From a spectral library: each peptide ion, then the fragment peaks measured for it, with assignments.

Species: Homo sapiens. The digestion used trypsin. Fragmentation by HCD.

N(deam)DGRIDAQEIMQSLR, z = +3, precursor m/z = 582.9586
175.120:10 <y1>
231.063:4 <b2>
244.131:9
255.021:5
274.016:6
284.011:15
288.205:4 <y2>
297.032:4
315.043:25
372.172:6 <b7++>
375.238:21 <y3>
380.686:10
436.203:10 <b8++>
442.244:6 <int(DGRI)>
444.186:5 <b4>
471.991:9
478.213:4
485.287:4 <y4-H2O>
486.272:6 <y4-NH3>
492.213:6 <b9-NH3++>
496.998:11
500.722:12 <b9++>
503.298:41 <y4>
509.998:4
557.269:8 <b5>
617.314:5 <y5-NH3>
634.339:100 <y5>
672.300:23 <b6>
743.338:22 <b7>
747.423:40 <y6>
758.905:4 <y13++>
759.403:5 <y13++ isotope>
760.369:5
858.456:4 <y7-H2O>
871.396:27 <b8>
876.467:26 <y7>
972.447:6 <a9>
983.419:9 <b9-NH3>
1000.442:53 <b9>
1113.527:9 <b10>
Match confidence: firm, 99%

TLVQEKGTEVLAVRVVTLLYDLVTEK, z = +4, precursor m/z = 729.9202
129.102:13 <y1-H2O>
130.086:5 <y1-NH3>
136.076:23 <immonium Y>
147.113:10 <y1>
187.144:100 <a2>
215.139:43 <b2>
228.134:12 <int(VQ)>
240.134:10
258.145:12 <y2-H2O>
276.155:9 <y2>
279.098:5 <int(YD)>
294.954:4
314.208:5 <b3>
357.176:4 <int(VQE)>
377.203:42 <y3>
392.181:10 <int(LYD)>
476.272:21 <y4>
589.358:35 <y5>
704.384:44 <y6>
805.471:8
812.482:8 <b15++>
852.563:5
860.006:19 <y15++>
862.500:8
862.824:10
867.446:58 <y7>
901.518:12 <y24+++>
903.526:16 <b17-H2O++>
904.031:21 <b17-NH3++>
912.536:8 <b17++>
916.546:16 <y16++>
960.572:9 <b18-NH3++>
969.079:11 <b18++>
969.587:14 <b18++ isotope>
980.520:14 <y8>
986.526:11 <b9>
1026.621:8
1085.575:4 <b10>
1109.630:9 <y20++>
1238.711:9
Match confidence: firm, 99%

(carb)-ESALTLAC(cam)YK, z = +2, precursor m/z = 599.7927
145.060:15 <a1>
147.113:14 <y1>
173.055:35 <b1>
173.128:14
175.119:16
183.149:8
187.144:8 <int(LT-CO)>
201.123:9
215.139:11 <int(LT)>
242.077:47 <b2-H2O>
260.087:17 <b2>
285.119:11
310.176:18 <y2>
313.114:56 <b3-H2O>
331.125:35 <b3>
438.259:14
444.207:9 <b4>
451.228:13
470.206:32 <y3>
484.229:11
487.247:25
521.278:8
521.778:10
527.244:15 <b5-H2O>
541.243:42 <y4>
562.333:12
571.775:11
572.278:13
627.309:11
628.363:9
645.363:11
647.348:8
654.322:35 <y5>
670.316:17
755.375:100 <y6>
793.378:25
851.440:8 <y7-NH3>
868.460:49 <y7>
939.492:12 <y8>
1026.528:31 <y9>
Match confidence: firm, 99%